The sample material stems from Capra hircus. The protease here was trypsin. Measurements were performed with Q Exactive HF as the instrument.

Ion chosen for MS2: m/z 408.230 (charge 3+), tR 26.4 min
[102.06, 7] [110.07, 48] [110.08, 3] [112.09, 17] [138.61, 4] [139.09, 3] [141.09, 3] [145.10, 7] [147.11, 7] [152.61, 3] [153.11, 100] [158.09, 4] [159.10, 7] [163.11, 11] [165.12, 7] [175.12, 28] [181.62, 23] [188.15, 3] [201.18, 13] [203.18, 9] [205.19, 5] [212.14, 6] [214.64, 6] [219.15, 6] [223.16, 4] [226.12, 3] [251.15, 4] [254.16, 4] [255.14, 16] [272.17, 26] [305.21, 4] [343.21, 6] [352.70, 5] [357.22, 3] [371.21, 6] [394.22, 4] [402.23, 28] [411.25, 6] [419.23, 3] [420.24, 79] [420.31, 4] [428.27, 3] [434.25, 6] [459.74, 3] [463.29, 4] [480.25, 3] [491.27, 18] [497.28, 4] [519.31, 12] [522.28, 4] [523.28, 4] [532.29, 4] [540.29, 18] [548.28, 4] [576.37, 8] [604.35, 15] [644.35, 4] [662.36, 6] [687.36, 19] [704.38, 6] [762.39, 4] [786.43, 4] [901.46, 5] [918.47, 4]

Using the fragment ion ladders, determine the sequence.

The precursor ion at m/z 408.230 carries charge 3+, so its neutral mass is 1221.668 Da.

Series: y; read from: C-terminus; start: water plus a proton (19.018):
y1 175.12: +156.10 = R
y2 272.17: +97.05 = P
y3 428.27: +156.10 = R
y5 704.38: +276.11 = a gap, perhaps E + F
Last y ion to MH+: 518.30 = a gap, perhaps D + V, after taking off the terminal +304.21

b-ion series, N-terminus onward, starting at 1.007 (a proton):
b1 420.24: +419.23 = D with the terminal +304.21
b2 519.31: +99.07 = V

Putting the steps together: [+304.2054]-DV[276.11]RPR. This is not a full sequence.

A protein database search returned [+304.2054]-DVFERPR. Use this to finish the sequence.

FE weighs 276.111, for the gap of 276.11.
The whole peptide comes to 1221.677 Da, against 1221.668 measured.

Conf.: 98%
Matched peaks: 102.06 immonium E | 112.09 immonium R-NH3 | 158.09 y1-NH3+ | 175.12 y1+ | 214.64 y3++ | 254.16 y2-H2O+ | 255.14 y2-NH3+ | 272.17 y2+ | 352.70 y5++ | 402.23 y6++ | 411.25 y3-NH3+ | 420.24 b1+ | 428.27 y3+ | 519.31 b2+ | 532.29 int. VFER | 540.29 y4-NH3+ | 687.36 y5-NH3+ | 704.38 y5+ | 786.43 y6-NH3+